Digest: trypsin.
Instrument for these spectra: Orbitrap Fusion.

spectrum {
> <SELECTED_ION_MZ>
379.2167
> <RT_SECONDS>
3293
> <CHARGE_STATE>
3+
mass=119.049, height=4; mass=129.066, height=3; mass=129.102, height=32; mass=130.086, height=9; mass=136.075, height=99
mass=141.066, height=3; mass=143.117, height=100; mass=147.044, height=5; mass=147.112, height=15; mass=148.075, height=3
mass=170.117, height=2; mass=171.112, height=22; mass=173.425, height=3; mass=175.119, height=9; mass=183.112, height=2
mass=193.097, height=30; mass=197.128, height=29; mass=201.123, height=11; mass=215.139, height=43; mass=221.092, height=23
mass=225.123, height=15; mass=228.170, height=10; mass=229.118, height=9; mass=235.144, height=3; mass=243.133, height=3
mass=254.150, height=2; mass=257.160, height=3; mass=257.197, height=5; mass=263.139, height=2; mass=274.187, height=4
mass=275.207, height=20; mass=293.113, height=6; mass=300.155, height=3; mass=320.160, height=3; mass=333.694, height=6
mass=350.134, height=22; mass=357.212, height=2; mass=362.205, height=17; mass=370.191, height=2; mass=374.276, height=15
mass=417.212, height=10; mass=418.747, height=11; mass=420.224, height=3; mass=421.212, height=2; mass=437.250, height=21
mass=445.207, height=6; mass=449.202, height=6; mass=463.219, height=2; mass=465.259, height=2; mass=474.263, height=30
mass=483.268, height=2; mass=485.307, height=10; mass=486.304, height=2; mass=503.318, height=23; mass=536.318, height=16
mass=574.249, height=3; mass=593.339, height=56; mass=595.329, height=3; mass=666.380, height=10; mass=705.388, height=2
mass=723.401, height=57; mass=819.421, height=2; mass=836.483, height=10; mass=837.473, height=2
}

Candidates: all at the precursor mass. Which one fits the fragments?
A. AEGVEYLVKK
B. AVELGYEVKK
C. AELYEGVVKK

Choice B, AVELGYEVKK. Number of matched b and y ions: 3 for A, 13 for B and 3 for C.

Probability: 99%
Annotated peaks: 147.112: y1, 275.207: y2, 374.276: y3, 503.318: y4, 666.380: y5, 333.694: y5^2, 723.401: y6, 362.205: y6^2, 836.483: y7, 418.747: y7^2, 483.268: y8^2, 171.112: b2, 300.155: b3, 129.102: y1-H2O, 130.086: y1-NH3, 257.197: y2-H2O, 485.307: y4-H2O, 705.388: y6-H2O, 474.263: y8-H2O^2, 143.117: a2, 193.097: int. GY-CO, 201.123: int. VE-CO, 215.139: int. EL-CO, 221.092: int. GY, 225.123: int. EL-H2O, 228.170: int. VK, 229.118: int. VE, 243.133: int. EL, 293.113: int. YE, 350.134: int. GYE, 357.212: int. EVK, 449.202: int. GYEV, 463.219: int. ELGY, 136.075: immonium Y